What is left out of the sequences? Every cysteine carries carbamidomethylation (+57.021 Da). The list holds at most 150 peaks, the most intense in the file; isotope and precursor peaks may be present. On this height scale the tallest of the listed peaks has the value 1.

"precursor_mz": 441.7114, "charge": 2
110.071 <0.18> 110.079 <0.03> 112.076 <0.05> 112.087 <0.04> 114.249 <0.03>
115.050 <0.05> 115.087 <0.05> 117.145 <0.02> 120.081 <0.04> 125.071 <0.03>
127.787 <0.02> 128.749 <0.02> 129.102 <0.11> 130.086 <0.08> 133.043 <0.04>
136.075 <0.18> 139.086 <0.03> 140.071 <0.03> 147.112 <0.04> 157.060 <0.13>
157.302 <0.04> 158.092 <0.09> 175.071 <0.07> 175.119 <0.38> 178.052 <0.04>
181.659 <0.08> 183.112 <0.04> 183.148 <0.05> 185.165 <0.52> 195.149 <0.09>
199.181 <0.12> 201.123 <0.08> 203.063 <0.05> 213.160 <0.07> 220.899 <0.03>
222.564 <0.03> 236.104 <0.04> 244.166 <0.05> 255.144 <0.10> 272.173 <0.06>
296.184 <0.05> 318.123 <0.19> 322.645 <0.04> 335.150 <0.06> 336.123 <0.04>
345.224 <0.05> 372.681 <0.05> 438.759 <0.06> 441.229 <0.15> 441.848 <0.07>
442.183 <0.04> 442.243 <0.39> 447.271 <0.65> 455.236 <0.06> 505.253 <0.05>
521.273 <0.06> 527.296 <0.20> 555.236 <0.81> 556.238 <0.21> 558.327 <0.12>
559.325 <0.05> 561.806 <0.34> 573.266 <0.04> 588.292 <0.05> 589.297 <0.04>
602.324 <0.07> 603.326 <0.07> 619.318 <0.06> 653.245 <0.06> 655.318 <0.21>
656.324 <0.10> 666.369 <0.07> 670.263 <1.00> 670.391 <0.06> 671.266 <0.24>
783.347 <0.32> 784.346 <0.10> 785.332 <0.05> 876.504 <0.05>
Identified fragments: 112.087 is immonium R-NH3; 133.043 is immonium C(cam); 136.075 is immonium Y; 158.092 is y1-NH3; 175.119 is y1; 185.165 is a2; 195.149 is b2-H2O; 213.160 is b2; 318.123 is y2-NH3; 335.150 is y2; 555.236 is y4; 556.238 is y4 isotope; 670.263 is y5; 671.266 is y5 isotope; 783.347 is y6; 784.346 is y6 isotope
Suggested sequence: VLDGYCR, probability 0.99
Mods: only the fixed ones | Molecular formula: C37H59N11O12S | Calculated monoisotopic mass: 881.4065 Da | Error: +1.9 ppm | Matched intensity: 45% | Backbone bonds with an ion: 5 of 6 | Source protein: 3-ketosteroid-9-alpha-monooxygenase, oxygenase component (kshA, P71875) | Location: 62-68 | Taxon: Mycobacterium tuberculosis

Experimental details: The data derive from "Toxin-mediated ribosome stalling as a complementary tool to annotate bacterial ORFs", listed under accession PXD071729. Biological source: Mycobacterium tuberculosis H37Rv. Digestion protease: trypsin. Analysis was carried out on Orbitrap Eclipse.